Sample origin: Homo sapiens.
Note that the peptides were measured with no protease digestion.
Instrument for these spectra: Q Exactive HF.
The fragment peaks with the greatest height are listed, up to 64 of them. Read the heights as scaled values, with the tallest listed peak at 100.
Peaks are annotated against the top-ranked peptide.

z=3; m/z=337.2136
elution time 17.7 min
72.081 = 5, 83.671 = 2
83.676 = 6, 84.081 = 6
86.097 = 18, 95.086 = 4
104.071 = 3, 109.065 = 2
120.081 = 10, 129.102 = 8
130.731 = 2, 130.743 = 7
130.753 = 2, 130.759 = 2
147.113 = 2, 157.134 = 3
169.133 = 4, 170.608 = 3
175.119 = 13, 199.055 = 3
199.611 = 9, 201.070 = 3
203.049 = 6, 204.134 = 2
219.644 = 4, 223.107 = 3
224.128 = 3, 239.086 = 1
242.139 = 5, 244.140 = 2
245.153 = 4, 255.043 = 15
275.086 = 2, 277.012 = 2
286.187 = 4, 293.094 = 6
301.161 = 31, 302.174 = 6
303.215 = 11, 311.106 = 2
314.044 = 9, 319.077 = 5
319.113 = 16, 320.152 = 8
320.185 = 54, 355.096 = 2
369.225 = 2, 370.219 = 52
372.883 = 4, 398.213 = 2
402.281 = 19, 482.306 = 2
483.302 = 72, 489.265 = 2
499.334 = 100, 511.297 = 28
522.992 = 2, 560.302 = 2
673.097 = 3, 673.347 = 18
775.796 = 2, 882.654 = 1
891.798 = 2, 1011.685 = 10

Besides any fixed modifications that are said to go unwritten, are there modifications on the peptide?
No, nothing to report.

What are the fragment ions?
y(1): 175.119
y(2): 303.215
y(3): 402.281
y(4): 499.334
b(2): 244.140
b(3): 301.161
b(4): 398.213
b(4)^2: 199.611
b(5): 511.297
y(2)-17: 286.187
y(4)-17: 482.306
a(4): 370.219
a(5): 483.302
imm(V): 72.081
imm(K-17): 84.081
imm(L/I): 86.097

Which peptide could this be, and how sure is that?
- SRGPLPVKR	0.99

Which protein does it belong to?
RNA-binding motif protein, X chromosome (RBMX, P38159), residues 143 to 151; it is shared, with other genes numbering 1.